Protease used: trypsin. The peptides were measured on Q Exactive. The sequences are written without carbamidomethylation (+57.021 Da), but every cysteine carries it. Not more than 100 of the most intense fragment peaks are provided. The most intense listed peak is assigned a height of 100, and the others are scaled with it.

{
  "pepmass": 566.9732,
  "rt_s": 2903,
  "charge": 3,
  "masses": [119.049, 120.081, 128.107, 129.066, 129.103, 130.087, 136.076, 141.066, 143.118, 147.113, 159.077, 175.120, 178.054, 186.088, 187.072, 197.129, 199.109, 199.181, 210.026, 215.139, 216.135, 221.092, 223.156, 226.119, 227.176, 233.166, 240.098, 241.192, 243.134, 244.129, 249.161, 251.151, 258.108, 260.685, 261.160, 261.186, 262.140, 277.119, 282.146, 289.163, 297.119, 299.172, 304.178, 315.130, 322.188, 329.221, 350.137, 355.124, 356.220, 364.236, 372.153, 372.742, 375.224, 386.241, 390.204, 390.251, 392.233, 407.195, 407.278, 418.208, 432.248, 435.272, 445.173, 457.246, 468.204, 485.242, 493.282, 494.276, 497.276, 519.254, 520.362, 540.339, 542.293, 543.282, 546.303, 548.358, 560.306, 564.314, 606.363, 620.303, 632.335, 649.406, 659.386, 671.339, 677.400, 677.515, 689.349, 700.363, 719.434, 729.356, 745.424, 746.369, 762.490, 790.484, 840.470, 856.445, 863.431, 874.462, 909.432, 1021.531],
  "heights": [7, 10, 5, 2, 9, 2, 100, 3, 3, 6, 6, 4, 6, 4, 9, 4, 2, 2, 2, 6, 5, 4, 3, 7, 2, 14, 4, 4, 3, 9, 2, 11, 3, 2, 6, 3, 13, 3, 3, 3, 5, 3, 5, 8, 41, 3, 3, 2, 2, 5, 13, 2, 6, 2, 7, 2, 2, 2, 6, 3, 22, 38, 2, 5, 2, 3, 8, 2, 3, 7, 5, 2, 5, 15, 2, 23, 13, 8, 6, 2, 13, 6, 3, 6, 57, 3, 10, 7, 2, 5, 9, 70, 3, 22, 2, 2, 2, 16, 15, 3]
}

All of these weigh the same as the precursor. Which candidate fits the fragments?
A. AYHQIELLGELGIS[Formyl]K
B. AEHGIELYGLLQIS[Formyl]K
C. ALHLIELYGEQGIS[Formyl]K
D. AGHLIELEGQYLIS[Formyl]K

C.

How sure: fairly confident, 90%
Ions assigned: 147.113 is y1 | 262.140 is y2 | 375.224 is y3 | 432.248 is y4 | 560.306 is y5 | 689.349 is y6 | 746.369 is y7 | 909.432 is y8 | 322.188 is b3 | 435.272 is b4 | 548.358 is b5 | 677.400 is b6 | 790.484 is b7 | 129.103 is y1-18 | 130.087 is y1-17 | 244.129 is y2-18 | 542.293 is y5-18 | 543.282 is y5-17 | 671.339 is y6-18 | 304.178 is b3-18 | 659.386 is b6-18 | 407.278 is a4 | 520.362 is a5 | 649.406 is a6 | 762.490 is a7 | 159.077 is internal GE-28 | 186.088 is internal QG | 187.072 is internal GE | 199.181 is internal LI-28 | 215.139 is internal IE-28 | 221.092 is internal YG | 223.156 is internal LH-28 | 227.176 is internal LI | 240.098 is internal EQ-18 | 243.134 is internal IE | 251.151 is internal LH | 258.108 is internal EQ | 297.119 is internal GEQ-18 | 299.172 is internal QGI | 315.130 is internal GEQ | 350.137 is internal YGE | 356.220 is internal LIE | 364.236 is internal LHL | 372.153 is internal GEQG | 493.282 is internal HLIE | 136.076 is Imm-Y